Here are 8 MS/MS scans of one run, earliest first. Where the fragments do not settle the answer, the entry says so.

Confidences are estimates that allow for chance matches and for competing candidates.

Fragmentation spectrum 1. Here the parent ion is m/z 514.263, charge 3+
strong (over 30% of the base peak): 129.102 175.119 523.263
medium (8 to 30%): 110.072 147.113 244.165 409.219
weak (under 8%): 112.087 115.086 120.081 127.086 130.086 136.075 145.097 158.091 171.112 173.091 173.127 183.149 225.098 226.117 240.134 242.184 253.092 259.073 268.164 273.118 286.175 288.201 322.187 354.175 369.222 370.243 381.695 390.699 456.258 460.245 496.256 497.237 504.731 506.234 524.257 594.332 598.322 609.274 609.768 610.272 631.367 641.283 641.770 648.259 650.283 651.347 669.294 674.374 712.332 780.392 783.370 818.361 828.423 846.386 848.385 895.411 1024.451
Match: RRGHSEGDYPPLR at M+1
Confidence: very likely, 95%
Modified residues: none; Theoretical neutral mass: 1538.7702 Da
Peak identities:
110.072  immonium H
112.087  immonium R-NH3
136.075  immonium Y
158.091  y1-NH3
175.119  y1
288.201  y2
381.695  b7-H2O(2+)
390.699  b7(2+)
409.219  y7(2+)
594.332  b5
780.392  b7
895.411  b8

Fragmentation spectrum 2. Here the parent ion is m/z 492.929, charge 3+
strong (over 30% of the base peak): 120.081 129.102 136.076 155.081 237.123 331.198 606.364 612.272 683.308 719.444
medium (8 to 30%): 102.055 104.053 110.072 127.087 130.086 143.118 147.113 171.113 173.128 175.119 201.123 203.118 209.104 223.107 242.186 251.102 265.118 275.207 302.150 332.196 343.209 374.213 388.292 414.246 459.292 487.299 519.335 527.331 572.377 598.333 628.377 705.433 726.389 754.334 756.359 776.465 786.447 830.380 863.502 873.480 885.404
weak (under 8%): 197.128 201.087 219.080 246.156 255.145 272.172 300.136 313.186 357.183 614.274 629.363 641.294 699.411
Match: (+42.01)-AKDEQSAVSMLKK
Confidence: very likely, 85%
Close rivals: anything else, long shot, 15%
Modified residues: acetylation on the N-terminus; Theoretical neutral mass: 1475.7654 Da
Peak identities:
102.055  immonium E
104.053  immonium M
129.102  y1-H2O
130.086  y1-NH3
147.113  y1
275.207  y2
388.292  y3
519.335  y4
606.364  y5
614.274  b5
705.433  y6
754.334  b7-H2O
776.465  y7
863.502  y8

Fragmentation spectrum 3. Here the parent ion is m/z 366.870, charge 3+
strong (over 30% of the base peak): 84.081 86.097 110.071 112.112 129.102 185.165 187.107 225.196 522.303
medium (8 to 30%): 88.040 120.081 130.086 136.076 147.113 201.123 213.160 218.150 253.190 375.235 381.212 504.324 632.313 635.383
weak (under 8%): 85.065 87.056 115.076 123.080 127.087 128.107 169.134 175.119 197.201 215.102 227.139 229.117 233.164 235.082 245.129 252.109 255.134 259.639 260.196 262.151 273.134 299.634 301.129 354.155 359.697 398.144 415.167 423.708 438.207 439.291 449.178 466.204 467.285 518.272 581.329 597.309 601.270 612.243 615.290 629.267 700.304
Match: (+26.02)-LIDVNHYAK
Confidence: very likely, 90%
Modified residues: an acetaldehyde adduct on the N-terminus; Theoretical neutral mass: 1097.5869 Da
Peak identities:
84.081  immonium K-NH3
86.097  immonium L/I
87.056  immonium N
88.040  immonium D
110.071  immonium H
112.112  a1
129.102  y1-H2O
130.086  y1-NH3
136.076  immonium Y
147.113  y1
187.107  int(DV-CO)
201.123  y2-NH3
215.102  int(DV)
218.150  y2
225.196  a2
229.117  int(ID)
252.109  int(NH)
253.190  b2
259.639  y4(2+)
273.134  int(HY-CO)
301.129  int(HY)
359.697  b6(2+)
381.212  y3
423.708  y7(2+)
439.291  a4
466.204  int(DVNH)
467.285  b4
518.272  y4
581.329  b5
615.290  y5-NH3
632.313  y5

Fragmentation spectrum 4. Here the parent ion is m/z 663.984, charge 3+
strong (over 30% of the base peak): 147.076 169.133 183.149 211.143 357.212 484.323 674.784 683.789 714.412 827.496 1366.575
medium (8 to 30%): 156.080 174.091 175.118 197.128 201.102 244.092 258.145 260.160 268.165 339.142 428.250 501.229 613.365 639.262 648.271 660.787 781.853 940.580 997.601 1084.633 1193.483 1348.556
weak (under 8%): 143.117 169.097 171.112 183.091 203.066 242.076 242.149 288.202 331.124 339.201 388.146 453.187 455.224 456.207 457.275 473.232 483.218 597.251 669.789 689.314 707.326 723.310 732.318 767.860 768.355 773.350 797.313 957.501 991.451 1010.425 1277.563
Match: (+42.01)-WQNVHFHC(+57.02)SGAPVAPLQ
Confidence: very likely, 90%
Modified residues: acetylation on the N-terminus and carbamidomethylation on C8; Theoretical neutral mass: 1988.9316 Da
Peak identities:
147.076  y1
201.102  a1
242.149  y2-H2O
260.160  y2
268.165  int(APV)
339.142  b2-H2O
339.201  y3-H2O
357.212  y3
428.250  y4
453.187  b3-H2O
639.262  b10-H2O(2+)
648.271  b10(2+)
674.784  b11-H2O(2+)
683.789  b11(2+)
689.314  b5-H2O
707.326  b5
723.310  b12-H2O(2+)
732.318  b12(2+)
781.853  b13(2+)
991.451  b7
1348.556  b11-H2O
1366.575  b11

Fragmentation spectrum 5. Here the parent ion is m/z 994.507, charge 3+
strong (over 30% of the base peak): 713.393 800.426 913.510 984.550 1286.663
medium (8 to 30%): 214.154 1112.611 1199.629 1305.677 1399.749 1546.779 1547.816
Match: QLAQEAHNIYHEFLSSQALSPVNIDR at M+1
Confidence: very likely, 85%
Close rivals: anything else, long shot, 15%
Modified residues: none; Theoretical neutral mass: 2979.4839 Da
Peak identities:
214.154  a2
713.393  y6
800.426  y7
913.510  y8
984.550  y9
1112.611  y10
1199.629  y11
1286.663  y12
1399.749  y13

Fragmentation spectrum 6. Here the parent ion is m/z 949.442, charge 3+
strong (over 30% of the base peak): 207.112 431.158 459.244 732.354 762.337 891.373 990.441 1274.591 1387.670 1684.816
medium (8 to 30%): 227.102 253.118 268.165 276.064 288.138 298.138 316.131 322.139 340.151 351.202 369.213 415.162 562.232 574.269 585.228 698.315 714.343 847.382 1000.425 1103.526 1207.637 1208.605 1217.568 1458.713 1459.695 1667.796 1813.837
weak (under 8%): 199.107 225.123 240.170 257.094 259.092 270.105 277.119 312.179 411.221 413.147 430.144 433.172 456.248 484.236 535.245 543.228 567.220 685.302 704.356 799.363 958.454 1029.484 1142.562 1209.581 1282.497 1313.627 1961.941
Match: (+42.01)-IC(+57.02)DPGLTSFEPEALGNLVEGMDFHR
Confidence: very likely, 90%
Modified residues: acetylation on the N-terminus and carbamidomethylation on C2; Theoretical neutral mass: 2845.3051 Da
Peak identities:
199.107  int(EP-CO)
227.102  int(EP)
268.165  int(PGL)
270.105  int(DPG)
276.064  int(C(+57.02)D)
277.119  int(FE)
288.138  a2
298.138  int(PEA)
312.179  y2
316.131  b2
369.213  int(PGLT)
411.221  int(PEAL)
413.147  b3-H2O
431.158  b3
459.244  y3
567.220  b5-H2O
574.269  y4
585.228  b5
698.315  b6
762.337  y6
799.363  b7
891.373  y7
990.441  y8
1103.526  y9
1217.568  y10
1274.591  y11
1387.670  y12
1458.713  y13
1667.796  y15-NH3
1684.816  y15
1813.837  y16

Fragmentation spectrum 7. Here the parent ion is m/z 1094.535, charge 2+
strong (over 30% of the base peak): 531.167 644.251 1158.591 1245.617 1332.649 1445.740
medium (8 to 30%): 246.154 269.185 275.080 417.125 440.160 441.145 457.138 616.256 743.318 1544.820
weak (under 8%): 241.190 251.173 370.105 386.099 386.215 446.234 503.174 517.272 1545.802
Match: C(+39.99)LC(+57.02)NLVLSSPTAQMLAAEAR
Confidence: likely, 75%
Close rivals: anything else, long shot, 25%
Peak identities:
246.154  y2
275.080  int(C(+57.02)N)
417.125  b3
446.234  y4
503.174  a4
517.272  y5
531.167  b4
616.256  a5
644.251  b5
743.318  b6
1158.591  y11
1245.617  y12
1332.649  y13
1445.740  y14
1544.820  y15

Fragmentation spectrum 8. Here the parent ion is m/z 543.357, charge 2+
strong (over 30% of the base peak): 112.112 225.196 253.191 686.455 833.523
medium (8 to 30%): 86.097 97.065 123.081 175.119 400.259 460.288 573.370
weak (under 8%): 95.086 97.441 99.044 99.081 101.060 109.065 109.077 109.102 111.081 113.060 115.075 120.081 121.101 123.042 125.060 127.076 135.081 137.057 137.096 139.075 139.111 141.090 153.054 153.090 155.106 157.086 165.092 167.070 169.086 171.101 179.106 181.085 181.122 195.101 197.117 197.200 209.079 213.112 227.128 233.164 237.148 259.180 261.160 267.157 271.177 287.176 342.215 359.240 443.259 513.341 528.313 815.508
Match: (+26.02)-LLFLLTALR
Confidence: very likely, 85%
Close rivals: anything else, long shot, 15%
Modified residues: an acetaldehyde adduct on the N-terminus; Theoretical neutral mass: 1084.7009 Da
Peak identities:
86.097  immonium L/I
112.112  a1
120.081  immonium F
175.119  y1
225.196  a2
233.164  int(LF-CO)
253.191  b2
261.160  int(LF)
271.177  y2-NH3
342.215  y3-NH3
359.240  y3
400.259  b3
443.259  y4-NH3
460.288  y4
513.341  b4
573.370  y5
686.455  y6
815.508  y7-H2O
833.523  y7

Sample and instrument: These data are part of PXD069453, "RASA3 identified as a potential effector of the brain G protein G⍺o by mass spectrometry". organism=Mus musculus. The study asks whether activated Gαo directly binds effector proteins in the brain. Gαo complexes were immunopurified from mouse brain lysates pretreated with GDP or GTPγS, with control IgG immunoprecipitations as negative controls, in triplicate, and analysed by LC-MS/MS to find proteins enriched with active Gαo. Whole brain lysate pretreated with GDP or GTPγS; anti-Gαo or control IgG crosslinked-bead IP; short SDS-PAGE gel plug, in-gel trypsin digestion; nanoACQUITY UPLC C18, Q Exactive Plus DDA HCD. Conditions of this sample: material: whole brain lysate immunoprecipitate; treatment: anti-Gαo IP, GDP; dose: 100 µM nucleotide; extract: gel plug in-gel tryptic digest. Enzyme used for proteolysis: trypsin. Analysis was carried out on Q Exactive Plus.